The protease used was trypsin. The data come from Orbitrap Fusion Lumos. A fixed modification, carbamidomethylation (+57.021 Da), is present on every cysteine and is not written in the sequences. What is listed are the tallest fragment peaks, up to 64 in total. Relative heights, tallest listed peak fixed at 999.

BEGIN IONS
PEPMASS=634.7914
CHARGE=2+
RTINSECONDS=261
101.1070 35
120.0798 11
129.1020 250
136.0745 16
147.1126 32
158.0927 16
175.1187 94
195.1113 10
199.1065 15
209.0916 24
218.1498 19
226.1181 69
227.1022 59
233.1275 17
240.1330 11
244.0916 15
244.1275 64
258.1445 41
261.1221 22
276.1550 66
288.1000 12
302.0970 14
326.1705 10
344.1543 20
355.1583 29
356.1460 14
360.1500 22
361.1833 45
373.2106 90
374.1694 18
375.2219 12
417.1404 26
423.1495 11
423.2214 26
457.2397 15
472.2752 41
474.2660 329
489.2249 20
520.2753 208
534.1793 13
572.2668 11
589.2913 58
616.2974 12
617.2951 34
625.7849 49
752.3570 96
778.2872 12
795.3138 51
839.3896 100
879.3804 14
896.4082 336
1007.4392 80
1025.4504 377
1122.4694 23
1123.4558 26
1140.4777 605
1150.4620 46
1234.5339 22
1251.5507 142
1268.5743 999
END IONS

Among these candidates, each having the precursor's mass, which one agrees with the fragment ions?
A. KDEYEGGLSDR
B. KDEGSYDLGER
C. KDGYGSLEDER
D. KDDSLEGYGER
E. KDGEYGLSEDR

Result: B, KDEGSYDLGER.

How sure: secure
Fragment assignments: {"101.1070": "a1", "136.0745": "immonium Y", "158.0927": "y1-NH3", "175.1187": "y1", "226.1181": "b2-H2O", "227.1022": "b2-NH3", "244.1275": "b2", "302.0970": "internal-DEG", "344.1543": "y3-NH3", "355.1583": "b3-H2O", "356.1460": "b3-NH3", "361.1833": "y3", "423.1495": "internal-GSYD", "457.2397": "y4-NH3", "474.2660": "y4", "572.2668": "y5-NH3", "589.2913": "y5", "625.7849": "prec-H2O^2", "752.3570": "y6", "778.2872": "b7-NH3", "795.3138": "b7", "839.3896": "y7", "879.3804": "y8-NH3", "896.4082": "y8", "1007.4392": "y9-H2O", "1025.4504": "y9", "1122.4694": "y10-H2O", "1123.4558": "y10-NH3", "1140.4777": "y10", "1268.5743": "prec"}